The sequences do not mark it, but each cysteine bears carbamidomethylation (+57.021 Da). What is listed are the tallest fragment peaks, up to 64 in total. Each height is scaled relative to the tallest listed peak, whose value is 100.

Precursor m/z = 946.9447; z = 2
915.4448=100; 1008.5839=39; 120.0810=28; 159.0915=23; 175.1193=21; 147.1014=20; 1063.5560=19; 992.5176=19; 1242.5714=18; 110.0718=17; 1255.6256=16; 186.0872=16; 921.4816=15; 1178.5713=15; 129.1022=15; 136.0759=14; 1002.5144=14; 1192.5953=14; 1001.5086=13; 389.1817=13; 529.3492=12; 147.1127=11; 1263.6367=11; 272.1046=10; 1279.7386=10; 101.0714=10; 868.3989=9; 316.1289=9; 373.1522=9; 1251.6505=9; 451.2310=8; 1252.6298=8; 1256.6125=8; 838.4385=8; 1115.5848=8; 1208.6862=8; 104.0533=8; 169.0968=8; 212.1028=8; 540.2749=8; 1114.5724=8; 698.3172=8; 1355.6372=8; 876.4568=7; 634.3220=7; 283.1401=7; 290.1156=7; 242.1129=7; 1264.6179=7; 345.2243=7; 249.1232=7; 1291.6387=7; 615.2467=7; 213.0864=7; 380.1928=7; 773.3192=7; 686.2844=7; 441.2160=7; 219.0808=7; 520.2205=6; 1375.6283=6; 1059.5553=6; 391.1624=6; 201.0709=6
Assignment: GQWEEAEAAYNDAIGLR (confidence 99%)
PTMs: none; Elemental formula: C82H121N23O29; Calculated monoisotopic mass: 1891.8701 Da; Matched intensity: 23%; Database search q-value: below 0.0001; Protein match: SAM domain-containing protein (CHLRE_16g687966v5, A0A2K3CW66); Observed mass: 1891.875 Da
Ion assignments:
immonium Q 101.07
immonium Y 136.08
immonium W 159.09
y1 175.12
b2 186.09
y3 345.22
y5 529.35
y8 921.48
y9 992.52
y10 1063.56
y11 1192.60
y12 1263.64

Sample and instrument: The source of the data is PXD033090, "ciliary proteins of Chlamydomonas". Source organism: Chlamydomonas reinhardtii. The study asks how different transition zone proteins control the protein composition of cilia in Chlamydomonas reinhardtii. Cilia were isolated from wild type and three transition zone mutants (tctn1, cep290, nphp4) and profiled by label-free proteomics. Experimental condition: strain: 21gr (CC-1690, mt+); genotype: wild type; material: cilia. Proteins were digested with trypsin. Data were collected with HCD fragmentation on Q Exactive HF.